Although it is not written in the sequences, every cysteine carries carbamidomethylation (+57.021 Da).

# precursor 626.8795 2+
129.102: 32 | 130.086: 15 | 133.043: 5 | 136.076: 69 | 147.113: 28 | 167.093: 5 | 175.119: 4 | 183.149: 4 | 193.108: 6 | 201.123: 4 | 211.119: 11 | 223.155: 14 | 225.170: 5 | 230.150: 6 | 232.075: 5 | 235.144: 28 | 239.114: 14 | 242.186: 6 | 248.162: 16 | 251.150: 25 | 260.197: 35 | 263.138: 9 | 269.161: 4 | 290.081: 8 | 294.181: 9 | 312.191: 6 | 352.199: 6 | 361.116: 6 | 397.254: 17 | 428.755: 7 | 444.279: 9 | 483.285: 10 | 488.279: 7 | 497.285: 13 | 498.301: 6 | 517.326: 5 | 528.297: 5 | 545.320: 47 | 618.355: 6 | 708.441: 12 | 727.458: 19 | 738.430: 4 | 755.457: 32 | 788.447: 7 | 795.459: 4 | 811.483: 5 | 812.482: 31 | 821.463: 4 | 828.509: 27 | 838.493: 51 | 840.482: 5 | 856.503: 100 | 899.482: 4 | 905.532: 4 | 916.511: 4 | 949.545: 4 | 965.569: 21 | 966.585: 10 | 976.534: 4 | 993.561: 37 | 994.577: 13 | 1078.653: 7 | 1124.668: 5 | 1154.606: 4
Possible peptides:
1. RLFQPLTHLK	99%
Theoretical neutral mass: 1251.7452 Da; Matched intensity: 67%; Backbone bonds with an ion: 5 of 9; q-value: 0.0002; Protein: Carboxypeptidase N subunit 2 (CPN2, P22792); Position in protein: 163-172; Organism: Homo sapiens; Precursor neutral mass: 1251.744 Da; Order taken from the database: R1-Q4, P5-L6
Annotation: 129.102 -> y(1)-H2O, 130.086 -> y(1)-NH3, 147.113 -> y(1), 211.119 -> TH-CO internal, 223.155 -> HL-CO internal, 239.114 -> TH internal, 242.186 -> y(2)-H2O, 251.150 -> HL internal, 260.197 -> y(2), 294.181 -> PLT-H2O internal, 312.191 -> PLT internal, 352.199 -> LTH internal, 397.254 -> y(3), 428.755 -> b(7)²⁺, 483.285 -> y(8)-H2O²⁺, 488.279 -> b(8)-H2O²⁺, 497.285 -> b(8)²⁺, 498.301 -> y(4), 517.326 -> a(4), 528.297 -> b(4)-NH3, 545.320 -> b(4), 708.441 -> y(6), 727.458 -> a(6), 738.430 -> b(6)-NH3, 755.457 -> b(6), 828.509 -> a(7), 838.493 -> b(7)-H2O, 856.503 -> b(7), 965.569 -> a(8), 976.534 -> b(8)-NH3, 993.561 -> b(8)

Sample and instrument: The sample originates from Homo sapiens. Recorded for this sample: material: serum; clinical group: HLA-conferred type 1 diabetes risk; time: time of delivery. Digest: trypsin. Measured on Q Exactive HF (HCD).